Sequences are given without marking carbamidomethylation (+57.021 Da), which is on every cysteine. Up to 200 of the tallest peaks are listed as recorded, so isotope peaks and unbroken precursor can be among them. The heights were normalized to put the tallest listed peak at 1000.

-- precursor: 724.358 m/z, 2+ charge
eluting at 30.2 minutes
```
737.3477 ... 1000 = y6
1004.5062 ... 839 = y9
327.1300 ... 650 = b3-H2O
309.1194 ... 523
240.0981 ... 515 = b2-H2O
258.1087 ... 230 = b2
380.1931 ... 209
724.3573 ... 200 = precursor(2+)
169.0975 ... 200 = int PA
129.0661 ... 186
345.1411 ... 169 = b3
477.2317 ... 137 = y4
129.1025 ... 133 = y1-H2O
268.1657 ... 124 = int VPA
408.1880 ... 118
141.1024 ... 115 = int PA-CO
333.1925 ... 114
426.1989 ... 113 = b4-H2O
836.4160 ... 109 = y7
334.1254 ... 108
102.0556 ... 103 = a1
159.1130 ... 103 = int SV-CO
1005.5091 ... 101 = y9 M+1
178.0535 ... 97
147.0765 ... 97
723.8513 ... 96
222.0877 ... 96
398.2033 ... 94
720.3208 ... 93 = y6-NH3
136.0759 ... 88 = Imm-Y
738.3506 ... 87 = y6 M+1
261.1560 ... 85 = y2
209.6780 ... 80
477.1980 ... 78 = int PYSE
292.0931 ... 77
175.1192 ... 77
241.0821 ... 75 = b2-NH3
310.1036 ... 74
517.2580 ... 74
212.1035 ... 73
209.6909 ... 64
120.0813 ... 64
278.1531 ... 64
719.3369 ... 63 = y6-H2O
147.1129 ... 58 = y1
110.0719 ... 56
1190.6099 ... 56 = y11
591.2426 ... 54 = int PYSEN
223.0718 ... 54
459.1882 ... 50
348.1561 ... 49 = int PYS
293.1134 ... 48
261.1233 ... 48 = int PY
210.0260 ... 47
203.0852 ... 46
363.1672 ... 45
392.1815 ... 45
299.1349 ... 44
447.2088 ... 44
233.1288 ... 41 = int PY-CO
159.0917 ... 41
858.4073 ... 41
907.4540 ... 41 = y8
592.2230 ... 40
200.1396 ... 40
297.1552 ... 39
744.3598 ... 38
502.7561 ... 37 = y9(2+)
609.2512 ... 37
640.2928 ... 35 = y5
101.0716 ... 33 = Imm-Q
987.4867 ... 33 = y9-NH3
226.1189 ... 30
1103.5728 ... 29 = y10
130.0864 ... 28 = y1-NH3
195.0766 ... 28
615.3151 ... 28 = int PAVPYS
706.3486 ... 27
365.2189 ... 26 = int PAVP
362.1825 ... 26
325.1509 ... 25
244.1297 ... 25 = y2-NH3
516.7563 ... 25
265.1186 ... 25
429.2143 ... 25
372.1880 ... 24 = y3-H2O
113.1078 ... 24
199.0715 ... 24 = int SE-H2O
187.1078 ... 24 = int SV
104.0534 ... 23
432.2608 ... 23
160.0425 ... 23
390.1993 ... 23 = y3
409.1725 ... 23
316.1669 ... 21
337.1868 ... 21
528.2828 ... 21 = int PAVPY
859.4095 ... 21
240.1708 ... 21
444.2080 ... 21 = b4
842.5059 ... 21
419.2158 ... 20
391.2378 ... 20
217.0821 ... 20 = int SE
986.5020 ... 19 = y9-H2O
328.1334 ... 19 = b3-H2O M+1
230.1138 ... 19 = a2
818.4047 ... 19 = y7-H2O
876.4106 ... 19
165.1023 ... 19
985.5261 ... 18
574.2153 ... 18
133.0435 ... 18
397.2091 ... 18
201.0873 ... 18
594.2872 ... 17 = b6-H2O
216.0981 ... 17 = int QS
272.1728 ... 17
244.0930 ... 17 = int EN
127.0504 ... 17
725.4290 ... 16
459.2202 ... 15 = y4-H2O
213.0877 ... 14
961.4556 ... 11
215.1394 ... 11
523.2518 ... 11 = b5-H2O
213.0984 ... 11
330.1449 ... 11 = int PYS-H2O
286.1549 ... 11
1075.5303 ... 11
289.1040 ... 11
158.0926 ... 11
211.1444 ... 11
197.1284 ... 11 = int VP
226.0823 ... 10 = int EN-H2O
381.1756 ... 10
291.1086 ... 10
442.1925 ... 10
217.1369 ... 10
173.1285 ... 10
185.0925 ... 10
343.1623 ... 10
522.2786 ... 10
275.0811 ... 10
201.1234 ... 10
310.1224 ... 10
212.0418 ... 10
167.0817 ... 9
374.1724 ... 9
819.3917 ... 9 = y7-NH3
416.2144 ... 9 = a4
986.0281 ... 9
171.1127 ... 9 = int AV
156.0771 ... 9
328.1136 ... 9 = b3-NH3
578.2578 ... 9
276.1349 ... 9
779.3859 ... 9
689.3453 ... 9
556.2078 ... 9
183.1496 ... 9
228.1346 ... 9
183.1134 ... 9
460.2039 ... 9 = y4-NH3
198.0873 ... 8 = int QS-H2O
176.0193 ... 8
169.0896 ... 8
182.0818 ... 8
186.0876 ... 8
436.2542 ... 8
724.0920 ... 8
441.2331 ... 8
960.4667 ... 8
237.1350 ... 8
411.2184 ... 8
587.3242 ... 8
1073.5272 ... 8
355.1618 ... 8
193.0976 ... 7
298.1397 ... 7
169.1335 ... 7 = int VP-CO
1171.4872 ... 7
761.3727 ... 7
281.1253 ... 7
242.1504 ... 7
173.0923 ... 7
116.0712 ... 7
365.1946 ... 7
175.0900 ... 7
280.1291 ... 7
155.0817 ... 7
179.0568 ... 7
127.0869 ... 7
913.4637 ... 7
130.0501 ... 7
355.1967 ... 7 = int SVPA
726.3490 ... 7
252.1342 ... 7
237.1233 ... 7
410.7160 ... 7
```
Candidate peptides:
- EQSVPAVPYSENK (confidence 99%)
Modified residues: none | Cleavages seen: 11 of 12 | Neutral mass: 1446.701 Da | Order not fixed by the main ion series: E1-Q2

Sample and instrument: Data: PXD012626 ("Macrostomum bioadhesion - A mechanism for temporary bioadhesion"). The sample material stems from Macrostomum lignano. Conditions of this sample: strain: DV1; material: tail tissue; extract: deglycosylated. Cleavage enzyme: trypsin. Fragmentation was carried out by HCD, with Q Exactive as the instrument.